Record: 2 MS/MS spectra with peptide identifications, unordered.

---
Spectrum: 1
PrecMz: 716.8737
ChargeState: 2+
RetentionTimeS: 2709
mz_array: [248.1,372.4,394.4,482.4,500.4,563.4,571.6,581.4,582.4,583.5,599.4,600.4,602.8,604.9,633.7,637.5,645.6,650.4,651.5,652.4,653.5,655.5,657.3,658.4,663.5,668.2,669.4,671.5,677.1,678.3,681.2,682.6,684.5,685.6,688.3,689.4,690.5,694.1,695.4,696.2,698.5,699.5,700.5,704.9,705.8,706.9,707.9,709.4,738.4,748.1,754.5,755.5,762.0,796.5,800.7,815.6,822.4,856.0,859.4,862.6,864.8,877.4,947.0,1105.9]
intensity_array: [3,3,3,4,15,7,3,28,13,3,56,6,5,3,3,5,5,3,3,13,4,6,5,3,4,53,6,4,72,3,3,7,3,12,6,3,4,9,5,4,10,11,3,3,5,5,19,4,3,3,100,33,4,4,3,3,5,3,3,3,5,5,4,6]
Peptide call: ELEKVC[+45.9877]NPIITK, probability 0.90
Fragment matches: 372.4 [b3]; 482.4 [b4-H2O]; 500.4 [b4]; 581.4 [b5-H2O]; 599.4 [b5]; 600.4 [b5 isotope]; 652.4 [y11^2+]; 685.6 [y6]; 707.9 [p-H2O^2+]; 862.6 [b7]

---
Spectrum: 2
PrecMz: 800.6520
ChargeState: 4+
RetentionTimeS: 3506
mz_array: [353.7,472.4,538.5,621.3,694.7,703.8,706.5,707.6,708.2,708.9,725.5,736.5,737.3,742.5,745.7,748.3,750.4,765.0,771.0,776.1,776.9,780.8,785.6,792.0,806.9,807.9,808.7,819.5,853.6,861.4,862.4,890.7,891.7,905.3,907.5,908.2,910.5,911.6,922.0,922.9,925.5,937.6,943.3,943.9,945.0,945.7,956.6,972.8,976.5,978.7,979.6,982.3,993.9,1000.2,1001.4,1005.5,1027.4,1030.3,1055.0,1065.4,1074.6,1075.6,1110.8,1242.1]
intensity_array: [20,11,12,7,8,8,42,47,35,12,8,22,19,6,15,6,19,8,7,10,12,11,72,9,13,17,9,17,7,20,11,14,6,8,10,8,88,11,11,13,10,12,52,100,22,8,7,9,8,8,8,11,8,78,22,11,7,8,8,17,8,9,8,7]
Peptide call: TTGIVM(ox)DSGDGVTHTVPIYEGYALPHAILR, probability 0.90
Theoretical neutral mass: 3198.6019 Da; Order taken from the database: G3-I4, V5-G11, V12-H14, T15-E20, G21-Y22, P25-R30
Fragment matches: 472.4 [y4 or b5]; 694.7 [b14^2+]; 706.5 [y6]; 785.6 [b16-H2O^2+]; 819.5 [y7]; 861.4 [y24^3+ or b9-NH3]; 890.7 [y8]; 891.7 [y8 isotope]; 907.5 [y16^2+]; 910.5 [y25^3+ or b26^3+]; 943.3 [y26^3+]; 1000.2 [y28^3+]; 1075.6 [y19^2+]; 1110.8 [y10]

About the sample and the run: Sample origin: Homo sapiens. Proteins were subjected to digestion with trypsin. Acquired on LTQ Orbitrap Velos with CID. Fragment masses are of low resolution, good to about 0.5 m/z.